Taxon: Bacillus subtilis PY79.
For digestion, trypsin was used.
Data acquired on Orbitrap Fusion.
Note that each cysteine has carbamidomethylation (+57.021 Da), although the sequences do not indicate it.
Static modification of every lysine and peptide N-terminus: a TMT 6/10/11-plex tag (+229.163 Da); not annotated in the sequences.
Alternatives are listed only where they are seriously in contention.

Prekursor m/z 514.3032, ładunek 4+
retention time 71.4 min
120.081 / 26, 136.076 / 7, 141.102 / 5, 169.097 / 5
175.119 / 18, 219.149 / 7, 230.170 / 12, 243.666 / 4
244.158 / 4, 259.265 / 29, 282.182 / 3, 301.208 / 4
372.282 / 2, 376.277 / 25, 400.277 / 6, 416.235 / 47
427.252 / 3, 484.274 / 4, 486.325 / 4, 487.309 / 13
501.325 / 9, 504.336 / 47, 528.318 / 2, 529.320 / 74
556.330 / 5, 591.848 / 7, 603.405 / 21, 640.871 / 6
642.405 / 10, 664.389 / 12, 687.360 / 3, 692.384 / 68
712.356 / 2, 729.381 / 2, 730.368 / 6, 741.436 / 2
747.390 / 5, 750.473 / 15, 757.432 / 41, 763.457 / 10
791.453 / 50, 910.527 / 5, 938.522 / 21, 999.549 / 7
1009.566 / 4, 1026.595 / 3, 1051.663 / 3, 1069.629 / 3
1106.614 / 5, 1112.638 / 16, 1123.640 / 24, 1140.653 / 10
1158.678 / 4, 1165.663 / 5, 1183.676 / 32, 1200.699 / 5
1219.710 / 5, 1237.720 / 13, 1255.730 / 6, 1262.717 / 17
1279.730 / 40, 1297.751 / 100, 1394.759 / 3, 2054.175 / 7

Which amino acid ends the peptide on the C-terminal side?
Arginine, R.

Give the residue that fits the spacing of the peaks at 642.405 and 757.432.
Gap of 115.027 observed, consistent with residue mass 115.027 for aspartate (D).

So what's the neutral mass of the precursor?
Computed: 2053.184 Da. Method: (m/z − 1.00728) × 4.

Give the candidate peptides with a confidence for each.
ADILDPALLRPGRFDR (strong, 90%)

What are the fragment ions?
175.119	y1
747.390	y6
1200.699	y10
1297.751	y11
301.208	b1
416.235	b2
529.320	b3
642.405	b4
757.432	b5
729.381	y6-H2O
730.368	y6-NH3
999.549	y8-NH3
1112.638	y9-NH3
556.330	y9-H2O²⁺
1183.676	y10-NH3
591.848	y10-H2O²⁺
1279.730	y11-H2O
640.871	y11-NH3²⁺
1394.759	y12-H2O
501.325	a3
2054.175	p
141.102	int PA-CO
169.097	int PA
282.182	int PAL
120.081	immonium F
230.170	tag ion

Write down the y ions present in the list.
y1, y6, y10 and y11.

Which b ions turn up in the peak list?
b1, b2, b3, b4 and b5.